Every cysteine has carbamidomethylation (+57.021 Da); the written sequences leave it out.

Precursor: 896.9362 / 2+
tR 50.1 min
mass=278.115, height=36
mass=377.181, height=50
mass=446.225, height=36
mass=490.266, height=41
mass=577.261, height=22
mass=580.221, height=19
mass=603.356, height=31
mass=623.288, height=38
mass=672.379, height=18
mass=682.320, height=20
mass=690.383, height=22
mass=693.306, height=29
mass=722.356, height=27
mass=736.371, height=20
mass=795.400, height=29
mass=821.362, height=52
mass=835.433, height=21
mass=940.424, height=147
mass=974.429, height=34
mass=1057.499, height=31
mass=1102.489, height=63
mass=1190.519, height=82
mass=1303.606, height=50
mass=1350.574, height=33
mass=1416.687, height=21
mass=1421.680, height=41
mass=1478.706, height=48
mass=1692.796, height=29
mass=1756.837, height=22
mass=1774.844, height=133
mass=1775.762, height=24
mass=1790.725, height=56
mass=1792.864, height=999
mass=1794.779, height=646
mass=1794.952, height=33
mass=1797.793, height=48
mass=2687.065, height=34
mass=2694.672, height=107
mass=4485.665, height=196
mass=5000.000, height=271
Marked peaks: 278.115 [b2], 377.181 [b3], 490.266 [b4], 603.356 [b5], 690.383 [b6], 835.433 [b7-H2O], 940.424 [y8], 1190.519 [y10], 1303.606 [y11], 1416.687 [y12], 1792.864 [p]
Putative peptide: YNVLLSYPDNNNPNR
Assignment confidence: good
Other possibilities: nothing close
Molecular formula: C78H117N23O26
Calculated mass: 1791.8540 Da
Mass error: +2.1 ppm
Share of listed intensity explained: 41%
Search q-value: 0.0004
Residues the ladder does not order: Y1-N2, P8-R15

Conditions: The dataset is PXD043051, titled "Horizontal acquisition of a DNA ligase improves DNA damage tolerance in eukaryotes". The sample originates from Adineta vaga. Experimental condition: material: whole animal soluble protein extract. Proteolytic enzyme: trypsin. What were the spectra measured on? timsTOF Pro.